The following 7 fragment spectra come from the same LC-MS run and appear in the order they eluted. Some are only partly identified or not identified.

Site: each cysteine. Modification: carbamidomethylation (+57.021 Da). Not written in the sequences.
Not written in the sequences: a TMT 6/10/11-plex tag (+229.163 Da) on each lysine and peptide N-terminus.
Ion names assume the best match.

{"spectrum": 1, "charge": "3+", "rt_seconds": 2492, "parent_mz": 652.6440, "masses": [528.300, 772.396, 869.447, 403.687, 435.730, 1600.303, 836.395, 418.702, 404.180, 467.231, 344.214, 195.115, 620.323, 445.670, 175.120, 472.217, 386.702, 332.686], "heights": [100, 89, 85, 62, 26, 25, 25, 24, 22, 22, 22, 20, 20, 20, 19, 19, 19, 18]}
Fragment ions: 175.120 y1+ +R, 836.395 y8+, 418.702 y8++, 467.231 y9++ +P, 344.214 b1+ +N, 772.396 y8-CH4SO+, 386.702 y8-CH4SO++, 869.447 y9-CH4SO+, 528.300 b3-H3PO4+
Shortlist:
1. NTT(ph)PTGAAPPAGM(ox)TSTR (leaning, 70%)
2. NT(ph)TPTGAAPPAGM(ox)TSTR (doubtful, 15%)

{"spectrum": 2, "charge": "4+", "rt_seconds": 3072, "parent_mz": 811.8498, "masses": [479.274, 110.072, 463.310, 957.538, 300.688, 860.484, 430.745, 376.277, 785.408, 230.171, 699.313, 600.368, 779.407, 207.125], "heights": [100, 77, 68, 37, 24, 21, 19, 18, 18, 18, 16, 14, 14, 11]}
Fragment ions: 376.277 y1+ +K, 463.310 y2+ +S, 600.368 y3+ +H, 300.688 y3++, 860.484 y5+ +PY, 430.745 y5++, 957.538 y6+ +P, 479.274 y6++, 110.072 immonium H, 230.171 cleaved tag
Shortlist:
1. DTDSTGS(ph)PDRDGM(ox)PS(ph)PHEPPYHSK (doubtful, 15%)
2. DT(ph)DSTGSPDRDGM(ox)PS(ph)PHEPPYHSK (doubtful, 10%)
3. DT(ph)DSTGS(ph)PDRDGM(ox)PSPHEPPYHSK (doubtful, 5%)
4. DTDS(ph)TGSPDRDGM(ox)PS(ph)PHEPPYHSK (doubtful, 5%)

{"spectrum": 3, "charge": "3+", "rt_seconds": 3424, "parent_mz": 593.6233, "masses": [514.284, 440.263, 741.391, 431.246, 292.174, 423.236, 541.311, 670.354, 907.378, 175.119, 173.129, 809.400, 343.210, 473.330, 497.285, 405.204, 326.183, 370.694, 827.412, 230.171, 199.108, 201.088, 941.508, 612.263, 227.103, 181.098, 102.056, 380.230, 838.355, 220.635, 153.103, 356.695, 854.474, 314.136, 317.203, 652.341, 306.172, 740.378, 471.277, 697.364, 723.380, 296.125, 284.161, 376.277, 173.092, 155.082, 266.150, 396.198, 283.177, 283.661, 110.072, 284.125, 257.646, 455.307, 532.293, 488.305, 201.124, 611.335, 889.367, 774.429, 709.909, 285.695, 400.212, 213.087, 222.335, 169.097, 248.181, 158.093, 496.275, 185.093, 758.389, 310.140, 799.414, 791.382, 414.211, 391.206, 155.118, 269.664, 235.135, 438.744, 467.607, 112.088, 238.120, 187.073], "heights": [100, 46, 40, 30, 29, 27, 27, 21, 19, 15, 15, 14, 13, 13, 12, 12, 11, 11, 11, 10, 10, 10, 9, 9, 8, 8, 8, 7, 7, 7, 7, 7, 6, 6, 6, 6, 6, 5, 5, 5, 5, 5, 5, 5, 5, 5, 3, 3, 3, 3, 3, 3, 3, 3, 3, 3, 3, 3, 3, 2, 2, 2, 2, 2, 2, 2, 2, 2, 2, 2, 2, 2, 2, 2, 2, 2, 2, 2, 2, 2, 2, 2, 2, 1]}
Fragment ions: 175.119 y1+ +R, 343.210 y3+ +PA, 440.263 y4+ +P, 220.635 y4++, 541.311 y5+ +T, 670.354 y6+ +E, 741.391 y7+ +A, 854.474 y8+ +I, 941.508 y9+ +S, 317.203 b1+ +S, 431.246 b2+ +N, 612.263 b3+ +T(ph), 838.355 b5+ +PE, 158.093 y1-NH3+, 326.183 y3-NH3+, 423.236 y4-NH3+, 652.341 y6-H2O+, 723.380 y7-H2O+, 514.284 b3-H3PO4+, 611.335 b4-H3PO4+, 740.378 b5-H3PO4+, 827.412 b6-H3PO4+, 907.378 b6-H2O+, 169.097 int PA, 173.092 int AE-CO, 173.129 int SI-CO, 181.098 int TP-H2O, 199.108 int TP, 201.088 int AE, 201.124 int SI, 227.103 int PE, 266.150 int PPA, 296.125 int PES-H2O, 314.136 int PES, 102.056 immonium E, 112.088 immonium R-NH3, 230.171 cleaved tag
Shortlist:
1. SNT(ph)PESIAETPPAR (confident, 99%)

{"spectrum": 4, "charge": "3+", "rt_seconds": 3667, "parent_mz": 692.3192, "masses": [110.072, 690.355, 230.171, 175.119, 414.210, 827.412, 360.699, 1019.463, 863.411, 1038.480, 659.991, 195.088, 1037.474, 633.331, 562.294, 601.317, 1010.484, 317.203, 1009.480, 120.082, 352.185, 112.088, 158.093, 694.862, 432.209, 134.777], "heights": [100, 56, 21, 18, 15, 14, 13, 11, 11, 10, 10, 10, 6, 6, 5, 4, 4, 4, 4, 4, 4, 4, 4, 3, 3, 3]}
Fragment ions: 175.119 y1+ +R, 562.294 y6+, 633.331 y7+ +A, 690.355 y8+ +G, 827.412 y9+ +H, 414.210 y9++, 317.203 b1+ +S, 158.093 y1-NH3+, 601.317 b4-H3PO4+, 863.411 b6-H3PO4+, 1037.474 b8-H3PO4+, 195.088 int HG, 110.072 immonium H, 112.088 immonium R-NH3, 120.082 immonium F, 230.171 cleaved tag
Shortlist:
1. SS(ph)QSFDSSLHGAGSGVSR (tentative, 45%)
2. SSQS(ph)FDSSLHGAGSGVSR (tentative, 45%)
3. S(ph)SQSFDSSLHGAGSGVSR (doubtful, 5%)

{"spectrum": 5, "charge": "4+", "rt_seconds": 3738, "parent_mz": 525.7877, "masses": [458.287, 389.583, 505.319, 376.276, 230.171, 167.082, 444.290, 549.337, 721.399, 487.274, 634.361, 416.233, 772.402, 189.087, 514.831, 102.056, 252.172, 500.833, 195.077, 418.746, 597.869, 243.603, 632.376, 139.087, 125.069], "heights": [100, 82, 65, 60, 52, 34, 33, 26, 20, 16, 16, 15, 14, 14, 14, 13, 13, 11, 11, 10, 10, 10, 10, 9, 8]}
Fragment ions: 376.276 y1+ +K, 505.319 y2+ +E, 634.361 y3+ +E, 721.399 y4+ +S, 416.233 b2+ +GE, 487.274 b3+ +A, 458.287 b5++ +AK, 514.831 b6++ +L, 549.337 b7-H3PO4++, 597.869 b8-H3PO4++, 102.056 immonium E, 230.171 cleaved tag
Shortlist:
1. GEAAKLS(ph)PSSEEK (confident, 98%)

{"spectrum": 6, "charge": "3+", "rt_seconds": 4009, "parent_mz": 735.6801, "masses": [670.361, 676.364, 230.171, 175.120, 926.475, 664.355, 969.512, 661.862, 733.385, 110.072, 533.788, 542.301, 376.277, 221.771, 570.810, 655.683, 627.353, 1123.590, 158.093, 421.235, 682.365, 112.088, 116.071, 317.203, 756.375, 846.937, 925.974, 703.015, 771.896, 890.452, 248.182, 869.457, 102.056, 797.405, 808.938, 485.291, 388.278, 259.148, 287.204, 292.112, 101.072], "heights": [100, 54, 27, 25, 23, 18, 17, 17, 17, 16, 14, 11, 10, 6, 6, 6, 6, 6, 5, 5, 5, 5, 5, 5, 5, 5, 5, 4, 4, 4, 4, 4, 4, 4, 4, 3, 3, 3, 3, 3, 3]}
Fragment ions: 175.120 y1+ +R, 733.385 y7+, 542.301 y10++ +PPR, 570.810 y11++ +G, 627.353 y12++ +L, 317.203 b1+ +S, 158.093 y1-NH3+, 969.512 y9-NH3+, 533.788 y10-NH3++, 1123.590 y11-NH3+, 661.862 y13-H3PO4++, 485.291 b3-H3PO4+, 388.278 a2+, 703.015 precursor-H3PO4+++, 112.088 immonium R-NH3, 230.171 cleaved tag
Shortlist:
1. SVS(ph)SDS(ph)LGPPRPVSTSSR (leaning, 65%)
2. SVSS(ph)DS(ph)LGPPRPVSTSSR (doubtful, 15%)

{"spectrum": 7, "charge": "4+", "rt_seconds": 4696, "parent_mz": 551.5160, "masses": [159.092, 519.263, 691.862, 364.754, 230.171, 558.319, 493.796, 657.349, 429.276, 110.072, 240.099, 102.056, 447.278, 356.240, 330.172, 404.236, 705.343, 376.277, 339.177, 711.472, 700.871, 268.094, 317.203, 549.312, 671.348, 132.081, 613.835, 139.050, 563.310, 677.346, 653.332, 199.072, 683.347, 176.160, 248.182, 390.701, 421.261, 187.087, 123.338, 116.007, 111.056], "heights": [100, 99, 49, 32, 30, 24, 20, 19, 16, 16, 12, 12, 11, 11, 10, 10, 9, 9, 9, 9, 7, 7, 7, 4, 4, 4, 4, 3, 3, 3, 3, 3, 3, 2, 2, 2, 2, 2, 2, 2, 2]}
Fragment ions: 376.277 y1+ +K, 364.754 y4++ +PVR, 429.276 y5++ +E, 493.796 y6++ +E, 558.319 y7++ +E, 317.203 b1+ +S, 404.236 b2+ +S, 519.263 b3+ +D, 705.343 b4+ +W, 711.472 y4-NH3+, 356.240 y4-NH3++, 549.312 y7-H2O++, 613.835 y8-H2O++, 657.349 y9-H3PO4++, 700.871 y10-H3PO4++, 677.346 a4+, 102.056 immonium E, 159.092 immonium W, 230.171 cleaved tag
Shortlist:
1. SSDWSS(ph)EEEEPVRK (leaning, 80%)
2. SSDWS(ph)SEEEEPVRK (doubtful, 15%)

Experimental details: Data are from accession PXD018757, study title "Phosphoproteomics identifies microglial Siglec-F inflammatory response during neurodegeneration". The sample derives from Mus musculus. Sample conditions: method: TMT labelled, phosphopeptide enrichment, LC-MS/MS. The proteins underwent trypsin digestion. How were the ions fragmented? By HCD.